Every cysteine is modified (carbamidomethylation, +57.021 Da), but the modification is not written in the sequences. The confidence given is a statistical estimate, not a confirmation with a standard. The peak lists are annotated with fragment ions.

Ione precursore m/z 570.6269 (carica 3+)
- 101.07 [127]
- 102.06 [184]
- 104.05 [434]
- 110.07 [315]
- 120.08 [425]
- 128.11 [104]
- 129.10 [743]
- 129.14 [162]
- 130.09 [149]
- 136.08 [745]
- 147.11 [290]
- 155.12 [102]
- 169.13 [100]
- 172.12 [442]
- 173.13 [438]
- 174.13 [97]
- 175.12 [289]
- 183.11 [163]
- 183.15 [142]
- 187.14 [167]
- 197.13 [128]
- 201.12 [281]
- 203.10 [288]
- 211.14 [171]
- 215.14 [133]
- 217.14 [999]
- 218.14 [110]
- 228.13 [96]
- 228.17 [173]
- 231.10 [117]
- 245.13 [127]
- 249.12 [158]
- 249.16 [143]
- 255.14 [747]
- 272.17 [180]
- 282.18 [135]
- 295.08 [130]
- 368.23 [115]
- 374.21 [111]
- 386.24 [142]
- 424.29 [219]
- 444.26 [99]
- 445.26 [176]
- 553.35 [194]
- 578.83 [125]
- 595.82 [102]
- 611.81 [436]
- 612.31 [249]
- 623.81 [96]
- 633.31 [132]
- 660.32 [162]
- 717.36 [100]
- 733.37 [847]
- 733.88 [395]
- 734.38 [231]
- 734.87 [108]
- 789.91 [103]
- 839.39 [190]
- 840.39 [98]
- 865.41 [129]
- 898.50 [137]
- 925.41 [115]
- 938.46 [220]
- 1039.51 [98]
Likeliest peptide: not identified
Observed mass: 1708.859 Da

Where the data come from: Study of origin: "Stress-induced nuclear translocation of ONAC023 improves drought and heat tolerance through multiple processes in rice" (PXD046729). Taxonomy: Oryza sativa. Sample conditions: strain: Zhonghua 11 (japonica); material: seedlings; extract: anti-FLAG immunoprecipitation, in-gel trypsin digest. These spectra were measured on LTQ Orbitrap Velos. Fragments were measured at unit resolution, so match them within 0.5 m/z.